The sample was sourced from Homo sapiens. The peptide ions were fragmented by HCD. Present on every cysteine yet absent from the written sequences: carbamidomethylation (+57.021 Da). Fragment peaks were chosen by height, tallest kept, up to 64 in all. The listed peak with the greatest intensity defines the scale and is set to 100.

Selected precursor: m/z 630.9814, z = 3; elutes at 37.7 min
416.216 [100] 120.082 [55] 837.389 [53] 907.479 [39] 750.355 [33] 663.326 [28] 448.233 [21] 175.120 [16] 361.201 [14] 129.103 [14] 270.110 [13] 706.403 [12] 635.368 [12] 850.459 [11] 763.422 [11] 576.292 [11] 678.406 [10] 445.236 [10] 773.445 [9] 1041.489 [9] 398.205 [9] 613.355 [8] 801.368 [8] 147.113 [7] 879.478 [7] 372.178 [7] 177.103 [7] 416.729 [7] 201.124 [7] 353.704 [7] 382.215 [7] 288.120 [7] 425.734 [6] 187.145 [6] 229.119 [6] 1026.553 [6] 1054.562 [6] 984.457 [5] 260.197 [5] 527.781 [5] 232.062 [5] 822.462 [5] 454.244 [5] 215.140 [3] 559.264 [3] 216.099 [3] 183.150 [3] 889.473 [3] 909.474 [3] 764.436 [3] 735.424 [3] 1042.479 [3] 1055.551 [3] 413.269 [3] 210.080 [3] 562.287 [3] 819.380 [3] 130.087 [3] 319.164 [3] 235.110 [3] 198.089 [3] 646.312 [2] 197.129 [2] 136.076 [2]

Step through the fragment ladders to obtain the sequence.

The 3+ precursor at m/z 630.9814 corresponds to a neutral mass of 1889.922 Da.

y ions, from the C-terminus, starting at water plus a proton (19.018):
y1 175.120: +156.102 = R
y2 361.201: +186.081 = W
y3 448.233: +87.032 = S
y4 576.292: +128.059 = Q
y5 663.326: +87.034 = S
y6 750.355: +87.029 = S
y7 837.389: +87.034 = S
y8 984.457: +147.068 = F
y9 1041.489: +57.032 = G
Beyond the last y ion, up to the whole peptide (MH+): 849.44 = residues not identified by this step

For the b series, read from the N-terminus and start from a proton (1.007):
b ion 635.368: +634.361 = residues not identified by this step
b ion 706.403: +71.035 = A
b ion 763.422: +57.019 = G
b ion 850.459: +87.037 = S
b ion 907.479: +57.020 = G
b ion 1054.562: +147.083 = F

That gives {634.361}AGSGFSSSQSWR; these steps do not settle the rest.

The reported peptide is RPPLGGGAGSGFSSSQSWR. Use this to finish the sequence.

RPPLGGG weighs 634.355, for the gap of 634.361.
Its calculated mass is 1889.913 Da, and the precursor gives 1889.922.

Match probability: 99%
Labelled peaks:
| m/z | ion |
|---|---|
| 120.082 | imm(F) |
| 175.120 | y1 |
| 198.089 | internal-SQ-H2O |
| 216.099 | internal-SQ |
| 235.110 | internal-FS |
| 353.704 | b8^2 |
| 361.201 | y2 |
| 382.215 | b9^2 |
| 416.729 | b10-H2O^2 |
| 425.734 | b10^2 |
| 445.236 | b11-H2O^2 |
| 448.233 | y3 |
| 454.244 | b11^2 |
| 527.781 | b12^2 |
| 559.264 | y4-NH3 |
| 562.287 | b13-H2O^2 |
| 576.292 | y4 |
| 635.368 | b7 |
| 663.326 | y5 |
| 678.406 | a8 |
| 706.403 | b8 |
| 750.355 | y6 |
| 763.422 | b9 |
| 819.380 | y17^2 |
| 822.462 | a10 |
| 837.389 | y7 |
| 850.459 | b10 |
| 889.473 | b11-H2O |
| 907.479 | b11 |
| 984.457 | y8 |
| 1026.553 | a12 |
| 1041.489 | y9 |
| 1054.562 | b12 |